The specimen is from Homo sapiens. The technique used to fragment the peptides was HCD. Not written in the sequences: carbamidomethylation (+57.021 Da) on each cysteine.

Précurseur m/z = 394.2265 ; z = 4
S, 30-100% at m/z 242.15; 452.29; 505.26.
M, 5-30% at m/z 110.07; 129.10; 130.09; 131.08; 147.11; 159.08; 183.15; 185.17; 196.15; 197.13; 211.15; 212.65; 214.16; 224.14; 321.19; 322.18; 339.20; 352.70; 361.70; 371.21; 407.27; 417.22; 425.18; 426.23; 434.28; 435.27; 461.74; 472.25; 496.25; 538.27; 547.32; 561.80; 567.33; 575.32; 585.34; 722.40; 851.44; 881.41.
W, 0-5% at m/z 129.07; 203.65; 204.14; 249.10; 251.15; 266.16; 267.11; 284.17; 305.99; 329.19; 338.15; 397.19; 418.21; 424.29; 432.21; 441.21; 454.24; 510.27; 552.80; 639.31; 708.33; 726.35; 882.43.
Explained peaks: 147.11 [y1 +K]; 284.17 [y2 +H]; 371.21 [y3 +S]; 472.25 [y4 +T]; 585.34 [y5 +L]; 722.40 [y6 +H]; 361.70 [y6++]; 851.44 [y7 +E]; 426.23 [y7++]; 461.74 [y8++ +A]; 505.26 [y9++ +S]; 561.80 [y10++ +I]; 242.15 [b2 +QI]; 339.20 [b3 +P]; 452.29 [b4 +I]; 129.10 [y1-H2O]; 130.09 [y1-NH3]; 266.16 [y2-H2O]; 454.24 [y4-H2O]; 567.33 [y5-H2O]; 352.70 [y6-H2O++]; 417.22 [y7-H2O++]; 496.25 [y9-H2O++]; 552.80 [y10-H2O++]; 224.14 [b2-H2O]; 321.19 [b3-H2O]; 322.18 [b3-NH3]; 434.28 [b4-H2O]; 214.16 [a2]; 424.29 [a4]; 131.08 [internal SA-CO]; 159.08 [internal SA]; 183.15 [internal IP-CO]; 211.15 [internal IP]; 249.10 [internal EH-H2O]; 251.15 [internal HL]; 267.11 [internal EH]; 338.15 [internal AEH]; 425.18 [internal SAEH]; 110.07 [imm(H)]
First choice: QIPIISAEHLTSHK
Match confidence: 99%
Formula: C70H116N20O21; Calculated monoisotopic mass: 1572.8624 Da; Error: +9.2 ppm; Share of listed intensity explained: 81%; Bonds covered: 12 of 13; Species: Homo sapiens; Residues whose order the peaks leave open: Q1-I2